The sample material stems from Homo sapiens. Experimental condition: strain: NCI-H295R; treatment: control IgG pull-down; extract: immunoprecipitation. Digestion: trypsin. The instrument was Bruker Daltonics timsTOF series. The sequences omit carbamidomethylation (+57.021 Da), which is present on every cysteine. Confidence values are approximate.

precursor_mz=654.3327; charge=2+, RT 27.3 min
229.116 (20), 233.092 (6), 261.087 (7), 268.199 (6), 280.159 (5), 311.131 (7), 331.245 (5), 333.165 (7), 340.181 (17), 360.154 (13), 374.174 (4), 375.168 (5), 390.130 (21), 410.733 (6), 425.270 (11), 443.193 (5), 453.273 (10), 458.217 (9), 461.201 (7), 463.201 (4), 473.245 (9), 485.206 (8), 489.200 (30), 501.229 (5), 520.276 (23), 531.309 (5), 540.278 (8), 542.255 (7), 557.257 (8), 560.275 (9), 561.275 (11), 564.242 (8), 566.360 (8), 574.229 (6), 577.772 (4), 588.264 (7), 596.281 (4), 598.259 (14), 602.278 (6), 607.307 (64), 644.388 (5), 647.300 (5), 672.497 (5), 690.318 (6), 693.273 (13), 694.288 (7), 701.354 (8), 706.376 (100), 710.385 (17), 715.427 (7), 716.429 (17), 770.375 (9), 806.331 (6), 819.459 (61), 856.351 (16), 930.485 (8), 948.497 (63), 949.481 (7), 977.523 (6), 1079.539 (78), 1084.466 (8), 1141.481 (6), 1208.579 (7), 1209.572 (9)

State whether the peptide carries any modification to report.
No, there is none to report.

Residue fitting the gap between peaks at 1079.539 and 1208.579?
For a gap of 129.040, the match is glutamate (E), with residue mass 129.043.

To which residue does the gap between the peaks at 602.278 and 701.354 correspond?
Spacing 99.076 -> valine (V), residue mass 99.068.

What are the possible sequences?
{"VEMEIVSMLEK": "confident"}

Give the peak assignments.
b2: 229.116
int(EM-CO): 233.092
int(EM): 261.087
b3: 360.154
int(MEI): 374.174
int(EME): 390.130
a4: 461.201
b4: 489.200
y4: 520.276
y9^2+: 540.278
y10-NH3^2+: 596.281
b5: 602.278
y5: 607.307
b6: 701.354
y6: 706.376
b7-H2O: 770.375
y7: 819.459
y8-H2O: 930.485
y8: 948.497
y9: 1079.539
y10: 1208.579
Another precursor seems to contribute: EQADFALEALAK, 2+, precursor 653.33. Ions: y5 531.309, y6 644.388, y7 715.427, y9 977.523